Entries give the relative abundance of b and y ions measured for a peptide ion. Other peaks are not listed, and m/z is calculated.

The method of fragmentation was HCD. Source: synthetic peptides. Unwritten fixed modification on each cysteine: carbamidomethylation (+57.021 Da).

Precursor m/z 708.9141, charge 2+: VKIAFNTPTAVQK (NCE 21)
147.113 35 y1+
228.171 91 b2+
275.171 38 y2+
341.255 39 b3+
374.240 13 y3+
412.292 24 b4+
559.360 27 b5+
595.332 11 y11++
635.861 12 b12++
643.377 42 y6+
659.380 31 y12++
673.403 11 b6+
744.425 27 y7+
774.451 24 b7+
858.468 53 y8+
1005.536 60 y9+
1043.588 14 b10+
1076.573 86 y10+
1142.657 39 b11+
1189.658 100 y11+
1270.715 20 b12+

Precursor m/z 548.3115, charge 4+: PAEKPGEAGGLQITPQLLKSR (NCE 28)
169.097 11 b2+
175.119 3 y1+
252.169 1 y4++
262.147 5 b5++
262.151 5 y2+
298.140 7 b3+
308.711 4 y5++
355.179 6 b7++
390.246 8 y3+
390.698 12 b8++
395.243 4 y10+++
419.209 6 b9++
421.266 100 y7++
426.235 8 b4+
432.938 2 y11+++
447.719 16 b10++
471.790 33 y8++
494.631 2 y14+++
503.330 15 y4+
504.261 36 b11++
528.332 30 y9++
568.291 99 b12++
580.309 3 b6+
589.004 5 y17+++
592.362 34 y10++
616.414 14 y5+
624.833 26 b13++
631.702 4 y18+++
648.904 6 y11++
674.716 14 y19+++
675.357 25 b14++
677.414 8 y12++
698.395 31 y20+++
705.925 14 y13++
709.352 7 b7+
741.444 7 y14++
744.473 6 y6+
780.389 5 b8+
787.912 4 b16++
837.410 3 b9+
841.525 85 y7+
883.002 11 y17++
894.432 7 b10+
942.573 10 y8+
1007.516 7 b11+
1055.657 3 y9+
1135.574 4 b12+

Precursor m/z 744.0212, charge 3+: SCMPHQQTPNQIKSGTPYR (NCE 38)
175.119 29 y1+
248.070 62 b2+
379.110 5 b3+
404.719 4 y7++
435.235 23 y3+
536.283 3 y4+
593.304 28 y5+
613.222 10 b5+
630.838 19 y11++
680.336 100 y6+
741.281 13 b6+
745.392 3 y13++
808.431 82 y7+
809.421 34 y14++
869.339 9 b7+
921.515 23 y8+
970.387 17 b8+
1049.574 7 y9+
1163.617 3 y10+
1181.483 7 b10+
1260.670 26 y11+
1309.541 3 b11+
1361.717 3 y12+
1489.776 4 y13+

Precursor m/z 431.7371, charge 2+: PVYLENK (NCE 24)
147.113 7 y1+
197.128 38 b2+
261.156 17 y2+
360.192 11 b3+
390.198 6 y3+
473.276 3 b4+
503.282 12 y4+
602.318 6 b5+
666.346 100 y5+
716.361 1 b6+
765.414 30 y6+